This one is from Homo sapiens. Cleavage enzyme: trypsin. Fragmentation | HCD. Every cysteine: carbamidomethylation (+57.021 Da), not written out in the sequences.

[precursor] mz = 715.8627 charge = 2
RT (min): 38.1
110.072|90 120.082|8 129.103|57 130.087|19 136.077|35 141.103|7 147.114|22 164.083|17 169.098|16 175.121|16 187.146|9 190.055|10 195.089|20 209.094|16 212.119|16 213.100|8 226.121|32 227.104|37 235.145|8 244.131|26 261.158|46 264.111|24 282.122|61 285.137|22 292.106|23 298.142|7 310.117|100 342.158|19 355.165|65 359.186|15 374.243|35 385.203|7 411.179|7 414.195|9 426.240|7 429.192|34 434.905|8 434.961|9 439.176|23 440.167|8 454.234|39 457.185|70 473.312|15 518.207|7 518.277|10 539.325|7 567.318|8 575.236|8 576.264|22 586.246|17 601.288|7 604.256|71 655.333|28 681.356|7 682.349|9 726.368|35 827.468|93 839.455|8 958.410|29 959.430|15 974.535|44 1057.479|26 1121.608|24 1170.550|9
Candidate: N(deam)GHFFPEQVLNK [0.99]
Intensity explained: 73%
Bonds covered: 7 of 11
Organism: Homo sapiens
Measured neutral mass: 1429.711 Da
Residues whose order the peaks leave open: N1-H3, P6-Q8
Annotation:
mz,ion
310.12,b3
827.47,y7
110.07,imm H
604.26,b5
457.19,b4
355.17,int. PEQ
282.12,a3
129.10,y1-H2O
261.16,y2
974.54,y8
454.23,int. PEQV
227.10,int. PE
374.24,y3
429.19,a4
958.41,b8
244.13,y2-NH3
1057.48,b9
1121.61,y9
439.18,b4-H2O
292.11,b3-H2O
576.26,a5
285.14,int. HF
147.11,y1
195.09,int. GH
130.09,y1-NH3
342.16,int. GHF
586.25,b5-H2O
209.09,int. PE-H2O
473.31,y4
120.08,imm F
567.32,int. PEQVL